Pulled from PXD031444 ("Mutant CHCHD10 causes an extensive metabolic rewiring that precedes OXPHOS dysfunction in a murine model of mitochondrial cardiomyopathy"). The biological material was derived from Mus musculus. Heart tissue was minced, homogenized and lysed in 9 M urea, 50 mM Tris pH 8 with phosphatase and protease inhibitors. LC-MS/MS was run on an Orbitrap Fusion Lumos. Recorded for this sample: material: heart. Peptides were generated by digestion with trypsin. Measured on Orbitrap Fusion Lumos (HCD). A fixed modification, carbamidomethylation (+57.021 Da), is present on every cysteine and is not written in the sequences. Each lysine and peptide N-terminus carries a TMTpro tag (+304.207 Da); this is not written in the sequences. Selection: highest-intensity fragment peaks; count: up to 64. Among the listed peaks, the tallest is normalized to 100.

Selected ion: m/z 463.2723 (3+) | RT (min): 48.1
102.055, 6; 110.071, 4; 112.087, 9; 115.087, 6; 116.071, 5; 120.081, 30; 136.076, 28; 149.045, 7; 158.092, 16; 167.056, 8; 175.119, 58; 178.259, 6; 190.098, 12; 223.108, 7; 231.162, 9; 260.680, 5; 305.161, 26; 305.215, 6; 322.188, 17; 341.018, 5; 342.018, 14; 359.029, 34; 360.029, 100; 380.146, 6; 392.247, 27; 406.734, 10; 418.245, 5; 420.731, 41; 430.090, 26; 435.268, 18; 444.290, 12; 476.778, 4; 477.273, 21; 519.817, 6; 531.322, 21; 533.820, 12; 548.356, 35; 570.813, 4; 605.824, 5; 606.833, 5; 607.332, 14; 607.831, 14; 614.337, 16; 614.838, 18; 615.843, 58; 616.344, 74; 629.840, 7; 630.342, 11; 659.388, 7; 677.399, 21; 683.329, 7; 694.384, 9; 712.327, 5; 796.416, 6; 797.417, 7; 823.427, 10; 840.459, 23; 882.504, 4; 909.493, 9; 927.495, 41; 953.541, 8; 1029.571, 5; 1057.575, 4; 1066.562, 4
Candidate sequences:
1) RSYEIIFR: fairly high
Modifications: only the fixed ones
Monoisotopic mass: 1386.7944 Da
Precursor error: +0.5 ppm
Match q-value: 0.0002
Protein match: Basement membrane-specific heparan sulfate proteoglycan core protein (Hspg2, Q05793)
Protein's organism: Mus musculus
Stretches of unproven order: S2-Y3
Annotated peaks:
102.055, 6 [immonium E]; 110.071, 4 [?]; 112.087, 9 [immonium R-NH3]; 115.087, 6 [?]; 116.071, 5 [?]; 120.081, 30 [immonium F]; 136.076, 28 [immonium Y]; 149.045, 7 [?]; 158.092, 16 [y1-NH3]; 167.056, 8 [?]; 175.119, 58 [y1]; 178.259, 6 [?]; 190.098, 12 [?]; 223.108, 7 [?]; 231.162, 9 [b1++]; 260.680, 5 [?]; 305.161, 26 [y2-NH3]; 305.215, 6 [whole tag]; 322.188, 17 [y2]; 341.018, 5 [?]; 342.018, 14 [?]; 359.029, 34 [?]; 360.029, 100 [?]; 380.146, 6 [internal SYE]; 392.247, 27 [?]; 406.734, 10 [?]; 418.245, 5 [y3-NH3]; 420.731, 41 [b4++]; 430.090, 26 [?]; 435.268, 18 [y3]; 444.290, 12 [?]; 476.778, 4 [?]; 477.273, 21 [b5++]; 519.817, 6 [?]; 531.322, 21 [b2-NH3]; 533.820, 12 [b6++]; 548.356, 35 [?]; 570.813, 4 [?]; 605.824, 5 [?]; 606.833, 5 [?]; 607.332, 14 [?]; 607.831, 14 [?]; 614.337, 16 [?]; 614.838, 18 [?]; 615.843, 58 [?]; 616.344, 74 [?]; 629.840, 7 [?]; 630.342, 11 [?]; 659.388, 7 [y5-H2O]; 677.399, 21 [y5]; 683.329, 7 [?]; 694.384, 9 [b3-NH3]; 712.327, 5 [?]; 796.416, 6 [?]; 797.417, 7 [?]; 823.427, 10 [b4-NH3]; 840.459, 23 [b4]; 882.504, 4 [?]; 909.493, 9 [?]; 927.495, 41 [y7]; 953.541, 8 [b5]; 1029.571, 5 [?]; 1057.575, 4 [?]; 1066.562, 4 [?]